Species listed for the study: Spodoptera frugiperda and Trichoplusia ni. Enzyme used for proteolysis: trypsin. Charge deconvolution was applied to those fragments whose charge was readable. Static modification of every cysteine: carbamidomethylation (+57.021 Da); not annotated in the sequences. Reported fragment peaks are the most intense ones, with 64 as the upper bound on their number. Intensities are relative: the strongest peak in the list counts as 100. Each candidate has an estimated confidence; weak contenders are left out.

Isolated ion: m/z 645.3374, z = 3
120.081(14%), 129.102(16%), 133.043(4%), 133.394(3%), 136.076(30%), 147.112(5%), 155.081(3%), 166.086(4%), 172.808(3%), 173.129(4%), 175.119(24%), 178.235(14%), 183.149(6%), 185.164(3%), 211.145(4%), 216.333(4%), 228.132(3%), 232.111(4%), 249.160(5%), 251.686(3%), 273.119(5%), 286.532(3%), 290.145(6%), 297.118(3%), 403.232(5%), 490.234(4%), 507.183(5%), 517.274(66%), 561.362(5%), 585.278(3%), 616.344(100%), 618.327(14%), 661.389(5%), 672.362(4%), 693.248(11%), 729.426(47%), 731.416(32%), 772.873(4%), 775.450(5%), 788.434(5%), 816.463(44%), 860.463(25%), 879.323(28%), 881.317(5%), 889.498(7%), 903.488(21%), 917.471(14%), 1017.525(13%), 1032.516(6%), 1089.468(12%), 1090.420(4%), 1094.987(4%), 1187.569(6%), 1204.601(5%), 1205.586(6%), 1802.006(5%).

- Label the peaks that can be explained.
  imm(F) 120.081, y1 175.119, y2-NH3 273.119, y2 290.145, y3 403.232, y4 517.274, y5 616.344, b6 618.327, y6 729.426, b7 731.416, b8 788.434, y7 816.463, y8 903.488, b9 917.471, y9 1017.525, b12-H2O 1187.569, b12 1205.586

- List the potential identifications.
  KSPSAFLGENSSLVNLDR 0.99

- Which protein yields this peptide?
  Epsin-2 isoform X1 (LOC118263954, A0A9R0E823, Spodoptera frugiperda), residues 413 to 430; number of other genes with the same peptide: 2.

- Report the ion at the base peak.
  The signal at m/z 616.344 corresponds to y5, namely the last 5 residues (VNLDR), charge 1+.

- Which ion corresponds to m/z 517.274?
  The identity of the m/z 517.274 peak is y4: the last 4 residues (NLDR), charge 1+.

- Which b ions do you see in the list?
  b6, b7, b8, b9 and b12.